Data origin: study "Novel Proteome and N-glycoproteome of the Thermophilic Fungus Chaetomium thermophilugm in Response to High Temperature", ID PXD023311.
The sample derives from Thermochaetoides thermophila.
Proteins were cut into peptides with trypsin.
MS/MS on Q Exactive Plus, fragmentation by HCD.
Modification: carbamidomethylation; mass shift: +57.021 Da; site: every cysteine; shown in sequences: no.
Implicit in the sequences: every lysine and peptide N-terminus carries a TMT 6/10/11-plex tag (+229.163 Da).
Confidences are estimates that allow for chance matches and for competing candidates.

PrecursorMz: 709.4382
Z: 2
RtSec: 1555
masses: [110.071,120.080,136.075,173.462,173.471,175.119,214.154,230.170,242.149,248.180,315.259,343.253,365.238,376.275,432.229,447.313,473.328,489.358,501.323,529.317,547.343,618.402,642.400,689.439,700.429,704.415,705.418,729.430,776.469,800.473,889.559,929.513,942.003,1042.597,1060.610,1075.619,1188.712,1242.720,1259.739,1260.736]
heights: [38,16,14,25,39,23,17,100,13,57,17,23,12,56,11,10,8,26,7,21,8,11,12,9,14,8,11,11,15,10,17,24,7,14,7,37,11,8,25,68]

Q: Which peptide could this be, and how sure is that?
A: IGELSAELK
Confidence: confident, 99%

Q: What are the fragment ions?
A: cleaved tag = 230.170 | a1+ = 315.259 | b1+ = 343.253 | y1+ = 376.275 | y2+ = 489.358 | a3+ = 501.323 | b3+ = 529.317 | y3+ = 618.402 | b4+ = 642.400 | y4+ = 689.439 | precursor-H2O++ = 700.429 | b5+ = 729.430 | y5+ = 776.469 | b6+ = 800.473 | y6+ = 889.559 | b7+ = 929.513 | b8+ = 1042.597 | y8+ = 1075.619

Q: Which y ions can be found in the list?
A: y1, y2, y3, y4, y5, y6 and y8.

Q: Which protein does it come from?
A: Uncharacterized protein (CTHT_0032220, G0S4Z6, Chaetomium thermophilum), residues 238 to 246.

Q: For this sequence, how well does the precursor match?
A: The m/z should be 709.4370 in theory, so the error is +1.7 ppm.

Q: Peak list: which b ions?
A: b1, b3, b4, b5, b6, b7 and b8.